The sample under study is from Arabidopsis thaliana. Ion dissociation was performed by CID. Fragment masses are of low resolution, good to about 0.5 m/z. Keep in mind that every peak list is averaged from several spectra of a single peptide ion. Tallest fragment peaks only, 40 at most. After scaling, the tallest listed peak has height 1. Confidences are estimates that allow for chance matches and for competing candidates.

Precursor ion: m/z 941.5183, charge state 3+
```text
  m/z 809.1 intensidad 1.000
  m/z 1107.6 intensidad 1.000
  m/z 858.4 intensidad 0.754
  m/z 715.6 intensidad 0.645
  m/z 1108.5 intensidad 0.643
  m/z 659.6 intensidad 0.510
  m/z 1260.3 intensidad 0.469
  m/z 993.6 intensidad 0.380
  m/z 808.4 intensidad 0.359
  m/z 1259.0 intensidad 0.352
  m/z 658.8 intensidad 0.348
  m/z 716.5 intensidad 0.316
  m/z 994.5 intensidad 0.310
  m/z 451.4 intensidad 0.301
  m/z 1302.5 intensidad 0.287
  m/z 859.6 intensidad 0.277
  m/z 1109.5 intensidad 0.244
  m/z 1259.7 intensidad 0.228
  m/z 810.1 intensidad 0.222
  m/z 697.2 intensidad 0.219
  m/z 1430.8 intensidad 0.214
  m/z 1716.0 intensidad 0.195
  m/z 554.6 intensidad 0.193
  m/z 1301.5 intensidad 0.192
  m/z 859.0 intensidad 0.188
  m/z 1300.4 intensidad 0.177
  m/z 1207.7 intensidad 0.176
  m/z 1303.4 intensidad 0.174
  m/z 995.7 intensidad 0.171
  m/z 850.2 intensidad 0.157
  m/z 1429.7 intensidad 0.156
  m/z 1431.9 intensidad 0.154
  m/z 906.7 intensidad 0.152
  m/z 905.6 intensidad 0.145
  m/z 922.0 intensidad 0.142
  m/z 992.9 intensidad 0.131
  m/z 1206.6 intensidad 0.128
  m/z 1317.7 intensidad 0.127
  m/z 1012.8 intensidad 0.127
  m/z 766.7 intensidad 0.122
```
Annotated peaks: y(1) +K(+304.21) = 451.4, y(6) = 993.6, y(7) +N = 1107.6, y(7)++ = 554.6, y(8) +V = 1206.6, y(9)++ +W = 697.2, b(9) = 1317.7, b(9)++ = 659.6, b(10) +L = 1430.8, b(11)++ +W = 809.1, b(12) +V = 1716.0, b(12)++ = 858.4, b(13)-H2O++ = 906.7, b(15)-H2O++ = 1012.8, y(7) M+1 = 1108.5, b(10) M+1 = 1431.9
Best hit: (+304.21)-MLAVLEQ(+0.98)NILWVNPDC(+57.02)GLK(+304.21)
Match confidence: low
Other contenders: (+304.21)-MLAVLEQN(+0.98)ILWVNPDC(+57.02)GLK(+304.21), low
These differ only in where the modification sits.